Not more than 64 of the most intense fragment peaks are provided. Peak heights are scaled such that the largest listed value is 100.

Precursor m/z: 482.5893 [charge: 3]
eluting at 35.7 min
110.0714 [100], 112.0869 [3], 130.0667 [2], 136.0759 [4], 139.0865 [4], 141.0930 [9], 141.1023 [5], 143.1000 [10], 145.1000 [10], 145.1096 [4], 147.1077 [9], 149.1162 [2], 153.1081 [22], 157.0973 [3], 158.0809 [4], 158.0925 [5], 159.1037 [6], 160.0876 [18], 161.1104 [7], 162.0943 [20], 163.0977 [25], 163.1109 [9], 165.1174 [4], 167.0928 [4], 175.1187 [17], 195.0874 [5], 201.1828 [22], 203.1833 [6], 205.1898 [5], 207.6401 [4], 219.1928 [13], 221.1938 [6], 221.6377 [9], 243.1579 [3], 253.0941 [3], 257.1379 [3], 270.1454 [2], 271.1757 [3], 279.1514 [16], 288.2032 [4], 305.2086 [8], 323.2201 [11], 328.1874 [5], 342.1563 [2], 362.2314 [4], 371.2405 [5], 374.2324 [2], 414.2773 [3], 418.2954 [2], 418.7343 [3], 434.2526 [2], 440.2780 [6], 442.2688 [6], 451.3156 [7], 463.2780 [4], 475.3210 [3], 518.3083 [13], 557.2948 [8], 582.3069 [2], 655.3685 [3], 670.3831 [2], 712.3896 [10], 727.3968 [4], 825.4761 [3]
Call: [iTRAQ8plex]-HDLGHFM[Oxidation]LR
Estimated probability: 98%
Not ruled out: none found
PTMs: an iTRAQ 8-plex tag on the N-terminus and oxidation on M7 | Theoretical neutral mass: 1444.7552 Da | Precursor error: -6.3 ppm | Bond coverage: 7 of 8 | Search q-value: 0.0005 | From protein: Flavin reductase (NADPH) (BLVRB, P30043) | Residues: 179-187 | Taxon: Homo sapiens | Measured neutral mass: 1444.746 Da | Residues whose order the peaks leave open: F6-M7
Peak labels:
mz,ion
175.1187,y1
288.2032,y2
582.3069,y4
442.2688,b1
221.6377,b1 2+
557.2948,b2
279.1514,b2 2+
670.3831,b3
727.3968,b4
158.0925,y1-NH3
271.1757,y2-NH3
371.2405,y3-CH4SO
518.3083,y4-CH4SO
655.3685,y5-CH4SO
712.3896,y6-CH4SO
270.1454,b2-H2O 2+
414.2773,a1
342.1563,internal-GHF
110.0714,immonium H
112.0869,immonium R-NH3
305.2086,tag ion

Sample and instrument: Sample organism: Homo sapiens. The study looks for proteins that differ in uterosacral ligament connective tissue between women with pelvic organ prolapse and control women. Tissue from four prolapse patients and four controls was labelled with iTRAQ, and the labelled samples were pooled and analysed together; candidates were checked by western blot. The sample: material: uterosacral ligament connective tissue. Peptides were produced with trypsin as the protease. The experiment used Q Exactive as its mass spectrometer.